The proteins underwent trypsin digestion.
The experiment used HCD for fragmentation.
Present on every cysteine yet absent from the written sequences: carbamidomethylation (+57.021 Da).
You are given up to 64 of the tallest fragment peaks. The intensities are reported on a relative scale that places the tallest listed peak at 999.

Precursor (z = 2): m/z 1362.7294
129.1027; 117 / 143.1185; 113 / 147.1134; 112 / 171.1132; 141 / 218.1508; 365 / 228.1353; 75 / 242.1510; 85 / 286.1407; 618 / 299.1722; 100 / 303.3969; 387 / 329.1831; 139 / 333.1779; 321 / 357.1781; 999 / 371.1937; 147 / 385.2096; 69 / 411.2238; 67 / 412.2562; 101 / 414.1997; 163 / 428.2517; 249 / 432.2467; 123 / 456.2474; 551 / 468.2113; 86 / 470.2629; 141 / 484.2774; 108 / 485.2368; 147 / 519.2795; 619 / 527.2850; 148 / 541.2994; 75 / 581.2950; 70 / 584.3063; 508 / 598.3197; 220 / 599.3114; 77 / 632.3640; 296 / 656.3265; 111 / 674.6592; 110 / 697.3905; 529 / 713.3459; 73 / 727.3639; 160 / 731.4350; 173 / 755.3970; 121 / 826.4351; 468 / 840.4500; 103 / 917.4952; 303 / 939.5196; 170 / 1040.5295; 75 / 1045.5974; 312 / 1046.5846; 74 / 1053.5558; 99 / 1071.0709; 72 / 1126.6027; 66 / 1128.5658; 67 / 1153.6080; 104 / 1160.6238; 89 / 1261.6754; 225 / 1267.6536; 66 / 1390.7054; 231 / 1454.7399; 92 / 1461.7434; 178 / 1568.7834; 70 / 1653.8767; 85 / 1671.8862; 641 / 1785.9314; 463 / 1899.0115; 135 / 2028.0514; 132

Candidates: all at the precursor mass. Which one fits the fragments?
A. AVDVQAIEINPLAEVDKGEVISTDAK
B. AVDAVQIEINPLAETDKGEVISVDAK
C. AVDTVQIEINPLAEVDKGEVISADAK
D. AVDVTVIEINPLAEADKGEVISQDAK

AVDAVQIEINPLAETDKGEVISVDAK, choice B. The counts of b and y ions that match are 19 for A, 27 for B, 5 for C and 6 for D.

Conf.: 0.99
Explained peaks: y_1-H2O = 129.1027; a_2 = 143.1185; y_1 = 147.1134; b_2 = 171.1132; y_2 = 218.1508; internal VQ = 228.1353; internal QI = 242.1510; b_3 = 286.1407; internal AVQ = 299.1722; a_4 = 329.1831; y_3 = 333.1779; b_4 = 357.1781; internal QIE = 371.1937; internal VDAV = 385.2096; internal PLAE = 411.2238; internal AVQI = 412.2562; internal DAVQ = 414.1997; a_5 = 428.2517; y_4 = 432.2467; b_5 = 456.2474; internal VQIE = 470.2629; internal QIEI = 484.2774; y_5 = 519.2795; b_6 = 584.3063; y_6 = 632.3640; b_7 = 697.3905; y_7 = 731.4350; b_8 = 826.4351; y_9 = 917.4952; b_9 = 939.5196; y_10 = 1045.5974; b_10 = 1053.5558; y_20 2+ = 1071.0709; y_11 = 1160.6238; y_12 = 1261.6754; y_13 = 1390.7054; y_14 = 1461.7434; y_16-H2O = 1653.8767; y_16 = 1671.8862; y_17 = 1785.9314; y_18 = 1899.0115; y_19 = 2028.0514